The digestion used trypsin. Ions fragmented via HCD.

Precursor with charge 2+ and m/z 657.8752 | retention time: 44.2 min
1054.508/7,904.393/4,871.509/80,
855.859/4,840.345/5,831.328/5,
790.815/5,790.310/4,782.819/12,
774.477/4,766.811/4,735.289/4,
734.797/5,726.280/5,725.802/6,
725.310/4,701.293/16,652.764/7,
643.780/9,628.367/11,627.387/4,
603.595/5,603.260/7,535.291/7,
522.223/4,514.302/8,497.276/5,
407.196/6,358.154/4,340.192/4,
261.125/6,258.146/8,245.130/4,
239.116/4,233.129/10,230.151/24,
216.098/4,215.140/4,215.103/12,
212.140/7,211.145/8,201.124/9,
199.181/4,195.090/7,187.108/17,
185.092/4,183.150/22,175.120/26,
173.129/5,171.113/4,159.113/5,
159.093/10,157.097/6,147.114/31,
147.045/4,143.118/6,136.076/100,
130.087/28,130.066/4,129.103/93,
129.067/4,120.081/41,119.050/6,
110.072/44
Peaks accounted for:
| m/z | ion |
|---|---|
| 175.120 | y1+ +R |
| 514.302 | y4+ +PLE |
| 627.387 | y5+ +L |
| 871.509 | y7+ +PF |
| 215.103 | b2+ +DV |
| 497.276 | y4-NH3+ |
| 187.108 | a2+ |
| 340.192 | internal-PLE |
| 120.081 | immonium F |
Candidate peptides:
* DVTKPFLPLER, firm
Modifications: none
Calculated monoisotopic mass: 1313.7343 Da
Precursor error: +1.1 ppm
Explained intensity: 24%
Residues whose order the peaks leave open: D1-V2, T3-K4, P5-F6, P8-E10